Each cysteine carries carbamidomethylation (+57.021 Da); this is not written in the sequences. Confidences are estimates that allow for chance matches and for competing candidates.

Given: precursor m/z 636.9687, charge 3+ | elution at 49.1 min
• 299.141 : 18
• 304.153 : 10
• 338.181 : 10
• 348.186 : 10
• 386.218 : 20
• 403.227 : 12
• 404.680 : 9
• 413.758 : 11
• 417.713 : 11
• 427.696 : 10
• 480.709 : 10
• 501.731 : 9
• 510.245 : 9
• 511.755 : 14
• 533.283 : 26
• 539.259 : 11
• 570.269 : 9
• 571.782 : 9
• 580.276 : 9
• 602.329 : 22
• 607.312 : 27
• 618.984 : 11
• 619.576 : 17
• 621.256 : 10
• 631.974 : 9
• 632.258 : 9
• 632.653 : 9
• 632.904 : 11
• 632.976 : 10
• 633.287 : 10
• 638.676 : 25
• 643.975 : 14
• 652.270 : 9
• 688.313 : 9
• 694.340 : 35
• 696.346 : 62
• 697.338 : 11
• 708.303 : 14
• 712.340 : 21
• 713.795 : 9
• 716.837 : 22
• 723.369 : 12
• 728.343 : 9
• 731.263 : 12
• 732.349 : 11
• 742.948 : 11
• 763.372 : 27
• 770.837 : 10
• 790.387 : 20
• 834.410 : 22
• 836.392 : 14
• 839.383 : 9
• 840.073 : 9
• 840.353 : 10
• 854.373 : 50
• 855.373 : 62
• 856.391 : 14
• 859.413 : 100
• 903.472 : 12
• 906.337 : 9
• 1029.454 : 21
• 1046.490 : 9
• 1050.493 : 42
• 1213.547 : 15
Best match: KTDVYSCPVYYFPNR
Match probability: 99%
Lower-ranked matches: none close
Molecular formula: C88H125N21O25S
Calculated monoisotopic mass: 1907.8876 Da
Mass error: -1.8 ppm
Share of listed intensity explained: 36%
Neutral mass: 1907.884 Da
Fragment assignments: 859.41 is y6 | 696.35 is y5 | 854.37 is b7 | 1050.49 is b9 | 694.34 is b6 | 607.31 is b5 | 533.28 is y4 | 386.22 is y3 | 1213.55 is b10 | 304.15 is b5 2+ | 427.70 is b7 2+

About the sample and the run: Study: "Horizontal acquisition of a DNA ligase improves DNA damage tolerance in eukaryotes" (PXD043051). Sample from Adineta vaga. Experimental condition: material: whole animal soluble protein extract. Protein digestion was performed with trypsin. MS used: timsTOF Pro.